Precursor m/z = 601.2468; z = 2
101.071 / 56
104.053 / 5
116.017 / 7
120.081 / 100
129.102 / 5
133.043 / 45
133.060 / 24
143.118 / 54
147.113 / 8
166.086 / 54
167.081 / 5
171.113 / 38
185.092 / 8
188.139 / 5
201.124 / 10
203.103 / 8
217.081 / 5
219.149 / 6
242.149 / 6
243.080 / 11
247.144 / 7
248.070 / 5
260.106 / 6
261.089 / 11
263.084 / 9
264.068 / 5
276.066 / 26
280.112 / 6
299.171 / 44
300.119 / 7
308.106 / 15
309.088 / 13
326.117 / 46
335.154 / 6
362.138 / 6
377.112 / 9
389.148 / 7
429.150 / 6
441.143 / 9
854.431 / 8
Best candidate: GLQMETTDC[Carbamidomethyl]F
Confidence: 0.99
Close rivals: -
Molecular formula: C49H76N12O19S2; Error: -0.1 ppm; Share of listed intensity explained: 81%; Bond coverage: 5 of 9; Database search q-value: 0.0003; Protein: Complement component C8 beta chain (c8b, A0A1S3R506); Position in protein: 1233-1242
Interpreted peaks: 101.07 = immonium Q; 104.05 = immonium M; 120.08 = immonium F; 133.04 = immonium C(cam); 143.12 = a2; 166.09 = y1; 171.11 = b2; 185.09 = internal-TT-H2O; 203.10 = internal-TT; 217.08 = internal-TD; 242.15 = internal-LQ; 243.08 = internal-ME-H2O; 248.07 = internal-DC[Carbamidomethyl]-CO; 260.11 = internal-QM; 261.09 = internal-ME; 276.07 = internal-DC[Carbamidomethyl]; 299.17 = b3; 308.11 = y2-H2O; 326.12 = y2; 362.14 = internal-MET; 377.11 = internal-TDC[Carbamidomethyl]; 389.15 = internal-QME; 441.14 = y3

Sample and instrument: Organism: Salmo salar. Sample details: material: blood serum. The protease used was trypsin. Instrument used: Q Exactive. Fragmentation used: HCD.